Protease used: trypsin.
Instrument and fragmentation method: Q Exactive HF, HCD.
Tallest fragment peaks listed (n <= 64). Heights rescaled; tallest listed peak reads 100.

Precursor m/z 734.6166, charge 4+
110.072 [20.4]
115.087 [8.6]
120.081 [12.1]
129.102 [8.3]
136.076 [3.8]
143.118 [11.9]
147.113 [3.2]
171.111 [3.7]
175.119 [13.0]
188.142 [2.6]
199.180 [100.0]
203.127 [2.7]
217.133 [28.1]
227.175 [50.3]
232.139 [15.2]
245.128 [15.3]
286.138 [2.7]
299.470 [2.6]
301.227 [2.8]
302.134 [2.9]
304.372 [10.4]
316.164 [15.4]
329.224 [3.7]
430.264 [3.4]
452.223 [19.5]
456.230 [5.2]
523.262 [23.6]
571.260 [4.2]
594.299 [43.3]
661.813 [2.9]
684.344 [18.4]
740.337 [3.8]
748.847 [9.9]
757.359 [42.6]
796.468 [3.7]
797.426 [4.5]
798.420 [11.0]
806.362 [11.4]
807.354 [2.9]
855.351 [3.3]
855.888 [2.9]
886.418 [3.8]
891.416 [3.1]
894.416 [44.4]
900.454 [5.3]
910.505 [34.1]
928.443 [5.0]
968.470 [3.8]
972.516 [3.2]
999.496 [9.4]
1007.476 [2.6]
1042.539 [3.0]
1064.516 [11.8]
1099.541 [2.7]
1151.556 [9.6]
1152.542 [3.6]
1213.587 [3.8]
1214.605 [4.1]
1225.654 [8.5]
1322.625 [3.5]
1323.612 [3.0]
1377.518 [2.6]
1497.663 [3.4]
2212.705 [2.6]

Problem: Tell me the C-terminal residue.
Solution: Arginine [R].

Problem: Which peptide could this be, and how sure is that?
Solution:
1. LLLDNRANPFAVDSSGNSGLHYAAGYGR, probability 0.99

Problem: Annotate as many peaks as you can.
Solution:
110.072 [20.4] imm. H
115.087 [8.6] unknown
120.081 [12.1] imm. F
129.102 [8.3] unknown
136.076 [3.8] imm. Y
143.118 [11.9] internal AV-CO
147.113 [3.2] unknown
171.111 [3.7] internal AV
175.119 [13.0] y1
188.142 [2.6] unknown
199.180 [100.0] a2
203.127 [2.7] unknown
217.133 [28.1] internal PF-CO
227.175 [50.3] b2
232.139 [15.2] y2
245.128 [15.3] internal PF
286.138 [2.7] internal AVD
299.470 [2.6] unknown
301.227 [2.8] unknown
302.134 [2.9] internal VDS
304.372 [10.4] unknown
316.164 [15.4] internal PFA
329.224 [3.7] unknown
430.264 [3.4] unknown
452.223 [19.5] y4
456.230 [5.2] internal NRAN
523.262 [23.6] y5
571.260 [4.2] unknown
594.299 [43.3] y6
661.813 [2.9] y13 2+
684.344 [18.4] unknown
740.337 [3.8] y7-NH3
748.847 [9.9] y15 2+
757.359 [42.6] y7
796.468 [3.7] b7
797.426 [4.5] unknown
798.420 [11.0] b15-H2O 2+
806.362 [11.4] y16 2+
807.354 [2.9] unknown
855.351 [3.3] unknown
855.888 [2.9] y17 2+
886.418 [3.8] unknown
891.416 [3.1] y18 2+
894.416 [44.4] y8
900.454 [5.3] unknown
910.505 [34.1] b8
928.443 [5.0] unknown
968.470 [3.8] unknown
972.516 [3.2] unknown
999.496 [9.4] unknown
1007.476 [2.6] unknown
1042.539 [3.0] unknown
1064.516 [11.8] y10
1099.541 [2.7] unknown
1151.556 [9.6] y11
1152.542 [3.6] unknown
1213.587 [3.8] unknown
1214.605 [4.1] unknown
1225.654 [8.5] b11
1322.625 [3.5] y13
1323.612 [3.0] unknown
1377.518 [2.6] unknown
1497.663 [3.4] unknown
2212.705 [2.6] unknown

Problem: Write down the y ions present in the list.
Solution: y1, y2, y4, y5, y6, y7, y8, y10, y11, y13, y15, y16, y17 and y18.